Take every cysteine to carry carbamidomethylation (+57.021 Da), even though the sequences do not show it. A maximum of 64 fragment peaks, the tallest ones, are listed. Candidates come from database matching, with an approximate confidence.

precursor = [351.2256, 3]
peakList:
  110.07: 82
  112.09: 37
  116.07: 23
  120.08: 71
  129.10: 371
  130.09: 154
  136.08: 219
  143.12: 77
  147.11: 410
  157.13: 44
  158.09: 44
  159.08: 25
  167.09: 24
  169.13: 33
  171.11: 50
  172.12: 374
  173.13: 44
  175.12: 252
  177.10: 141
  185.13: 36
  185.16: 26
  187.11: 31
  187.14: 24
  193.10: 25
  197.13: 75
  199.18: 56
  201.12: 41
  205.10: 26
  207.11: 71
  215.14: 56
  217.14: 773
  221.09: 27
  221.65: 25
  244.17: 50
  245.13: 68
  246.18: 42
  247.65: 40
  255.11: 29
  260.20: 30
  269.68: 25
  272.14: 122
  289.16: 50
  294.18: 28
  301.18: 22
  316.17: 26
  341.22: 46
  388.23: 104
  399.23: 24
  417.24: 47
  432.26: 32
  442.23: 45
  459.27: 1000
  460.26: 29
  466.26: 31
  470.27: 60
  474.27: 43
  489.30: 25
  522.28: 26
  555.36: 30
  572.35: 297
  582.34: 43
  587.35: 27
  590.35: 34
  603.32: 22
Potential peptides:
  RIEAIKPPK (90%)
Elemental formula: C48H86N14O12; Precursor mass error: +0.0 ppm; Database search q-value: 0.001; Observed mass: 1050.655 Da; Order not shown by the fragments: R1-E3, I5-K6
Marked peaks: 147.11 -> y1, 244.17 -> y2, 341.22 -> y3, 171.11 -> y3^2, 399.23 -> b3, 470.27 -> b4, 129.10 -> y1-18, 130.09 -> y1-17, 112.09 -> imm. R-17

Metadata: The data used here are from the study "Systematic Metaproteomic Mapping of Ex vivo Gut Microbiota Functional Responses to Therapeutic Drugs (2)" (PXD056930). Sample conditions: organism: human gut metagenome; material: feces (ex vivo cultured gut microbiota). The protease used was trypsin. The instrument in this experiment was Orbitrap Exploris 480; ions were fragmented by HCD.